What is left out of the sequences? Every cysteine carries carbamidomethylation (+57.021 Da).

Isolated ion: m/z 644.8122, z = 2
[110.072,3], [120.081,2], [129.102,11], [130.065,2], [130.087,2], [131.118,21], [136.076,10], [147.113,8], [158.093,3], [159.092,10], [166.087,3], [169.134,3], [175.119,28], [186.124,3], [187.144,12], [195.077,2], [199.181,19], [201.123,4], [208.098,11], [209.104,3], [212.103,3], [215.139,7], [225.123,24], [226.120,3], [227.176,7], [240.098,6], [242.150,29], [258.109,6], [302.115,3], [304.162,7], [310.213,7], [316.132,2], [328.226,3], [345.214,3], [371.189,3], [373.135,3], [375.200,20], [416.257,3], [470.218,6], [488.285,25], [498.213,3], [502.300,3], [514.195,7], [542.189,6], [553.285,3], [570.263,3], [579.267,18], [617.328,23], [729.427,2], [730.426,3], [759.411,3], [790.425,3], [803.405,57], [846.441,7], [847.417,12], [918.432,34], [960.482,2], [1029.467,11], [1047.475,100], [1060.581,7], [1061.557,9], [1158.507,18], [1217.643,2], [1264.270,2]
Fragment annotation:
y1+ +R	175.12
y2+ +E	304.16
y3+ +A	375.20
y4+ +L	488.29
y5+ +E	617.33
y6+ +W	803.41
y7+ +D	918.43
y8+ +E	1047.48
b2+ +IQ	242.15
b3+ +E	371.19
y1-NH3+	158.09
y8-H2O+	1029.47
y9-NH3+	1158.51
y9-H2O++	579.27
b2-NH3+	225.12
internal QE-H2O	240.10
internal QE	258.11
internal DW	302.12
internal WE	316.13
internal QED	373.14
immonium W	159.09
Assignment: IQEDWELAER
How sure: very high, 99%
Modified residues: none
Formula: C56H85N15O20
Theoretical neutral mass: 1287.6095 Da
Matched intensity: 64%
Bond coverage: 8 of 9
Source protein: Rab5 GDP/GTP exchange factor (RABGEF1, Q9UJ41)
Species: Homo sapiens

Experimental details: Species sampled: Homo sapiens. Which fragmentation method? HCD.